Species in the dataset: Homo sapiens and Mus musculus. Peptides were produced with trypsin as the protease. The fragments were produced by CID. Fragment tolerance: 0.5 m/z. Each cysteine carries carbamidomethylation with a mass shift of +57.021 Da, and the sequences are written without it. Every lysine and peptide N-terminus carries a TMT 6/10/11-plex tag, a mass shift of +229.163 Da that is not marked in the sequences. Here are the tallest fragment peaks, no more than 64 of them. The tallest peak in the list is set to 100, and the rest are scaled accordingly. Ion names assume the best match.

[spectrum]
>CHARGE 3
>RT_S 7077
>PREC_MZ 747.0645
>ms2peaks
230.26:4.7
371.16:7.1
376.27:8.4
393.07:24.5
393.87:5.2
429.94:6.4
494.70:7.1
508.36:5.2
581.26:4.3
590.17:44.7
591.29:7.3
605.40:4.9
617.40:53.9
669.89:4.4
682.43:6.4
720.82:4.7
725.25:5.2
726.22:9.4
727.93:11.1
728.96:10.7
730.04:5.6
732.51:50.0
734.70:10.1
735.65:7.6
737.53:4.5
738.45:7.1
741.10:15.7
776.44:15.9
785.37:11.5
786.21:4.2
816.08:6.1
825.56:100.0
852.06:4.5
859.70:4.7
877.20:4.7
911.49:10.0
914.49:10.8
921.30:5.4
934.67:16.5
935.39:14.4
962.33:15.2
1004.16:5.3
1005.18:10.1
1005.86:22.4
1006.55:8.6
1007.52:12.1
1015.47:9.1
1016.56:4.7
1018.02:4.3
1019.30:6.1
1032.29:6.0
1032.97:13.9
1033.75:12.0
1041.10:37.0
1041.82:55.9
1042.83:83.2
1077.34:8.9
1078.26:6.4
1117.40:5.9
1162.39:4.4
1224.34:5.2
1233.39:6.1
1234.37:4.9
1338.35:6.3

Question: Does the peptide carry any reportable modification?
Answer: No.

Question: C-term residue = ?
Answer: R = arginine.

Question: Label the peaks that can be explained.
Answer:
mz,ion
371.16,y3
785.37,y5
393.07,y5(2+)
914.49,y6
1015.47,y7
508.36,y7(2+)
617.40,y9(2+)
732.51,y11(2+)
825.56,y12(2+)
911.49,y14(2+)
962.33,y15(2+)
590.17,b4
776.44,b5
877.20,b6
1006.55,b7
1077.34,b8
1224.34,b9
727.93,b11(2+)
934.67,b13(2+)
1032.97,b15(2+)
741.10,precursor-18(3+)
591.29,b4 13C
786.21,y5 13C
1016.56,y7 13C
1078.26,b8 13C

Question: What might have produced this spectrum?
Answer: STGDWTEAFTEGKPVR, 99%

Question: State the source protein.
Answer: Reticulon-3 (Rtn3, Q9ES97, Mus musculus), residues 387 to 402.

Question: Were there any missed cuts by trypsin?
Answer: No, none.

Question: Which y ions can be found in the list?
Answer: y3, y5, y6, y7, y9, y11, y12, y14 and y15.